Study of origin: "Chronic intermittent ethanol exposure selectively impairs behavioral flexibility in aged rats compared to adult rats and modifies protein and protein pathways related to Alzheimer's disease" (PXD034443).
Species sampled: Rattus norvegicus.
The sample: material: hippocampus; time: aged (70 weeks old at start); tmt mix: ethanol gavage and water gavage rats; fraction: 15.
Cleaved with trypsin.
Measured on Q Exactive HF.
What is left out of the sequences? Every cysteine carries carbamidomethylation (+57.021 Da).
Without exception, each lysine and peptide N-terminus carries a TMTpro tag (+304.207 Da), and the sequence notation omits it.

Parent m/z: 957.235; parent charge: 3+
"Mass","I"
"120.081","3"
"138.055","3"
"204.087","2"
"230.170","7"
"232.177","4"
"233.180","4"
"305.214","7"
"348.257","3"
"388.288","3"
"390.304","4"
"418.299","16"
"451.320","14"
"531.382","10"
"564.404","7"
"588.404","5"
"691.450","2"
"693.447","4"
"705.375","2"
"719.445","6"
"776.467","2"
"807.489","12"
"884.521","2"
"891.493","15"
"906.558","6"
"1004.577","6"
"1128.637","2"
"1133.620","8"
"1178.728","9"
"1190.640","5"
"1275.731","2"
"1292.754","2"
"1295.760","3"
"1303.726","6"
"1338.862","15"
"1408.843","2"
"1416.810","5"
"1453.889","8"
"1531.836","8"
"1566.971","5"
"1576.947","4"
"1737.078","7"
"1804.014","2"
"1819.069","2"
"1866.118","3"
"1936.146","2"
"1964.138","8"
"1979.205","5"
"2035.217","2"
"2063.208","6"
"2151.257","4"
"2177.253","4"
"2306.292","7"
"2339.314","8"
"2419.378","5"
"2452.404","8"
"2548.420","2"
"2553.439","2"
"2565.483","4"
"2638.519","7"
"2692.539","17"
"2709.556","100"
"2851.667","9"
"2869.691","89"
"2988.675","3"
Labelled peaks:
305.21  whole tag
390.30  a1
418.30  b1
451.32  y1
531.38  b2
564.40  y2
588.40  b3
691.45  a4
693.45  y3
719.45  b4
776.47  b5
807.49  y4
891.49  b6
906.56  y5
1004.58  b7
1133.62  b8
1190.64  b9
1275.73  a10
1303.73  b10
1338.86  y6
1416.81  b11
1453.89  y7
1531.84  b12
1566.97  y8
1737.08  y10
1866.12  y11
1936.15  a13
1964.14  b13
1979.21  y12
2035.22  a14
2063.21  b14
2151.26  y14
2177.25  b15
2306.29  b16
2339.31  y16
2419.38  b17
2452.40  y17
2869.69  parent
Best hit: LLGMGDIEGLIDKVNELK [99%]
Modifications: only the fixed ones | Chemical formula: C110[13C]21H224N24[15N]6O37S | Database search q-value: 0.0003 | Neutral mass: 2868.683 Da | Stretches of unproven order: none